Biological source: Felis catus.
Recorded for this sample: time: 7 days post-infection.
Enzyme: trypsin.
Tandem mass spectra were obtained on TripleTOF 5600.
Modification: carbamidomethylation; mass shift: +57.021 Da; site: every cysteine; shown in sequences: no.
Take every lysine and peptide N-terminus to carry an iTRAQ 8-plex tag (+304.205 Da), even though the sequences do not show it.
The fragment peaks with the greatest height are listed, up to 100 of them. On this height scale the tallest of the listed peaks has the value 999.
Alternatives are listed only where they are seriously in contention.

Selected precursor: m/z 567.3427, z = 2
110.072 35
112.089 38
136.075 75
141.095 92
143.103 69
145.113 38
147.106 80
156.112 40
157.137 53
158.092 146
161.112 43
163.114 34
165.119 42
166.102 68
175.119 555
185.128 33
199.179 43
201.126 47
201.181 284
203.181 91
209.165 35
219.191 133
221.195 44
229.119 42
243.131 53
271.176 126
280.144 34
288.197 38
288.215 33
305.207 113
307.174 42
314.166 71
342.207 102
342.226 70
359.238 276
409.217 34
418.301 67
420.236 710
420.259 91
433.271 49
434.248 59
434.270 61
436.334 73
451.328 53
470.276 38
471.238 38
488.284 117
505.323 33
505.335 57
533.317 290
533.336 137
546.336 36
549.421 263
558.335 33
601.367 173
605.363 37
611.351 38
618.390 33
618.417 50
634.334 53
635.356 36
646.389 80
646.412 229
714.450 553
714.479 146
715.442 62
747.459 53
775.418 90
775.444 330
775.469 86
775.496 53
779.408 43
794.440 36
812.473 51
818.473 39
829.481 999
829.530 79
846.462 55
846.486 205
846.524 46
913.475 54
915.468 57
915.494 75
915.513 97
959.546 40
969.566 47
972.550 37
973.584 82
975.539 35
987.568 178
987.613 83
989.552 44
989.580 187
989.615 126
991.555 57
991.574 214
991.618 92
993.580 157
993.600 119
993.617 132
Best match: DLIEAIR (50%) or DLLEALR (50%)
These differ only by I and L, which have the same mass.
Peak labels, taking the likeliest candidate: 158.092 = y1-NH3, 175.119 = y1, 271.176 = y2-NH3, 342.207 = y3-NH3, 359.238 = y3, 420.236 = b1, 470.276 = y4-H2O, 488.284 = y4, 505.323 = a2, 533.317 = b2, 558.335 = parent-H2O^2, 601.367 = y5, 618.417 = a3, 646.412 = b3, 714.450 = y6, 747.459 = a4, 775.444 = b4, 846.486 = b5